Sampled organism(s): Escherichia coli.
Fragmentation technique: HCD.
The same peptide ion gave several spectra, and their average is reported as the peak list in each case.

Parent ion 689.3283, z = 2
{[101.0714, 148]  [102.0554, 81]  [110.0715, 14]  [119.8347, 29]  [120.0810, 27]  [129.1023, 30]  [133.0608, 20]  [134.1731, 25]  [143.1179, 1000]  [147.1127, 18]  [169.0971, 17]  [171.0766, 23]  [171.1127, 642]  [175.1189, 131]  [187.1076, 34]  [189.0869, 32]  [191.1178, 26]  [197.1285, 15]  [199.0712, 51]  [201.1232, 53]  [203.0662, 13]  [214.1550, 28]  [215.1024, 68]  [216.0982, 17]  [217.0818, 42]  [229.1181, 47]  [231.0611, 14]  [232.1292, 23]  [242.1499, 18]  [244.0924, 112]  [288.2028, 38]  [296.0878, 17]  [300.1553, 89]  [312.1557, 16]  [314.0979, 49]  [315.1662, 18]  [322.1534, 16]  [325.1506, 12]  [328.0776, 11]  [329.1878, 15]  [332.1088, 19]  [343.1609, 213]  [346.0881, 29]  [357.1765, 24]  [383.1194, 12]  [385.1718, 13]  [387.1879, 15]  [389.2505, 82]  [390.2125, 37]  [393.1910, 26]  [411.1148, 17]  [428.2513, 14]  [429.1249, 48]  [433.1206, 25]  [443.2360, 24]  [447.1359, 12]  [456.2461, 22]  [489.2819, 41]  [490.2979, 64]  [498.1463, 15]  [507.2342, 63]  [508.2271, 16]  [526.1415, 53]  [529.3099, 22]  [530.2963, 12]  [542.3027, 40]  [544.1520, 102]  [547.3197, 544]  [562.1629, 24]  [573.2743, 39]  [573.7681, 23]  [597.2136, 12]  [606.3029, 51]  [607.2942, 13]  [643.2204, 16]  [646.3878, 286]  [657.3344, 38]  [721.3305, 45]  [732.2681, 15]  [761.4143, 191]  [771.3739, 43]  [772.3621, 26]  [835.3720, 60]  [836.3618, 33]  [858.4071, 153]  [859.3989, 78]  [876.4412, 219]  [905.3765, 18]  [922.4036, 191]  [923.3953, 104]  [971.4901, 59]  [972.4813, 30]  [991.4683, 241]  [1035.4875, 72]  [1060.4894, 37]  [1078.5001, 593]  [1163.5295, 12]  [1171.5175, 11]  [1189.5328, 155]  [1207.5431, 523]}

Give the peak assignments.
175.1189 (y1); 288.2028 (y2); 389.2505 (y3); 490.2979 (y4); 547.3197 (y5); 646.3878 (y6); 761.4143 (y7); 876.4412 (y8); 991.4683 (y9); 1078.5001 (y10); 1207.5431 (y11); 171.1127 (b2); 300.1553 (b3); 387.1879 (b4); 732.2681 (b7); 529.3099 (y5-H2O); 530.2963 (y5-NH3); 1060.4894 (y10-H2O); 1189.5328 (y11-H2O); 143.1179 (a2); 187.1076 (int. DV-CO); 189.0869 (int. ES-CO); 199.0712 (int. ES-H2O); 201.1232 (int. VE-CO); 203.0662 (int. SD); 215.1024 (int. DV); 217.0818 (int. ES); 229.1181 (int. VE); 231.0611 (int. DD); 314.0979 (int. ESD-H2O); 332.1088 (int. ESD); 346.0881 (int. DDD); 433.1206 (int. SDDD); 447.1359 (int. ESDD); 102.0554 (imm. E)

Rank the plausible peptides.
#1 AVESDDDVGTTLR [0.99]

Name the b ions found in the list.
b2, b3, b4 and b7.

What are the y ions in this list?
y1, y2, y3, y4, y5, y6, y7, y8, y9, y10 and y11.

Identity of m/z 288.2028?
m/z 288.2028 is due to y2, that is, the last 2 residues (LR), charge 1+.

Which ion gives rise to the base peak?
m/z 143.1179: a2, the first 2 residues (AV), charge 1+, minus CO.